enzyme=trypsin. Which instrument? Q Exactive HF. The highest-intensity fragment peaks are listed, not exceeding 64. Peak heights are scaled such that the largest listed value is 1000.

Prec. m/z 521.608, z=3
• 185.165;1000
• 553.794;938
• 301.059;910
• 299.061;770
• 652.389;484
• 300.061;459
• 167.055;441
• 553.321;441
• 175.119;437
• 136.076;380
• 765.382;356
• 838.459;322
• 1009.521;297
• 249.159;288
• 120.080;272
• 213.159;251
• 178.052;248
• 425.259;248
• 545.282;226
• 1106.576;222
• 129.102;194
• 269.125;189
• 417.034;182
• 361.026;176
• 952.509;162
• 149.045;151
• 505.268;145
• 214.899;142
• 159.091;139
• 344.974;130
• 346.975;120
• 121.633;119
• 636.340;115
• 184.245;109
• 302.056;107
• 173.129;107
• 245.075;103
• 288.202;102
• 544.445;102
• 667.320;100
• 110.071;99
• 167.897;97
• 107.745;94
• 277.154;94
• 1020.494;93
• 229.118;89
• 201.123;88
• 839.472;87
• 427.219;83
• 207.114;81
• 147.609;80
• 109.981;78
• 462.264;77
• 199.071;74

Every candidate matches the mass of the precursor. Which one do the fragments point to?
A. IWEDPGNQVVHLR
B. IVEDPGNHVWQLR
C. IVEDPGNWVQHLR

Candidate C. Matched b and y ions per candidate: 3 for A, 9 for B and 12 for C.

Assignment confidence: 0.99
Peak identities:
mz,ion
110.071,imm(H)
159.091,imm(W)
175.119,y1
185.165,a2
201.123,int. VE-28
213.159,b2
229.118,int. VE
245.075,int. ED
269.125,int. PGN
288.202,y2
425.259,y3
505.268,y8^2+
545.282,y9-17^2+
553.321,y4
553.794,y9^2+
652.389,y5
667.320,y11-17^2+
838.459,y6
952.509,y7
1009.521,y8
1106.576,y9